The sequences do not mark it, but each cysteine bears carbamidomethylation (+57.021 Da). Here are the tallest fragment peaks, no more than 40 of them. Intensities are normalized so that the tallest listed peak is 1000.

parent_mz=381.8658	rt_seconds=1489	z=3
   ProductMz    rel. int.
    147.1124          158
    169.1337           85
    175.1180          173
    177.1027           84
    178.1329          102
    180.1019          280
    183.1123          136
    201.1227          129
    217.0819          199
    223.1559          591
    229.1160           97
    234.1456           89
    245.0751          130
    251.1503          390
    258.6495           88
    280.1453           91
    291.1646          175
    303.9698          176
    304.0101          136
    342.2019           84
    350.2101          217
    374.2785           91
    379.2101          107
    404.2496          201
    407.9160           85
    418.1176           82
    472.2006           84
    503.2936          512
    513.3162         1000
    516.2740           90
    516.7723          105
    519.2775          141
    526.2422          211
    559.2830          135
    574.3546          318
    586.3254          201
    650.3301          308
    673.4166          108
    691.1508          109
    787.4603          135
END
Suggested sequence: LHQM(ox)VDLGSK, probability 99%
Elemental formula: C48H82N14O16S
Monoisotopic mass: 1142.5754 Da
Intensity explained: 27%
Bonds covered: 8 of 9
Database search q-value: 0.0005
Measured neutral mass: 1142.576 Da
Marked peaks:
147.11 y1
223.16 a2
234.15 y2
251.15 b2
291.16 y3
379.21 b3
404.25 y4
519.28 y5
526.24 b4

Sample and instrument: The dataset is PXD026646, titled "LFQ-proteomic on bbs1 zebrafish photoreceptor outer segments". The sample analysed here came from Danio rerio. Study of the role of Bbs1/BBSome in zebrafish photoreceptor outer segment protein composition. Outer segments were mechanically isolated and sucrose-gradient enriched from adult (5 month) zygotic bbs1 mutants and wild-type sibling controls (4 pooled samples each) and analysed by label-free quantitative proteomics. The sample: material: photoreceptor outer segments (retina); genotype: bbs1 knockout; time: adult, 5 months; extract: sucrose gradient enriched outer segments. Proteins were proteolysed with trypsin. These are HCD spectra acquired on Q Exactive HF.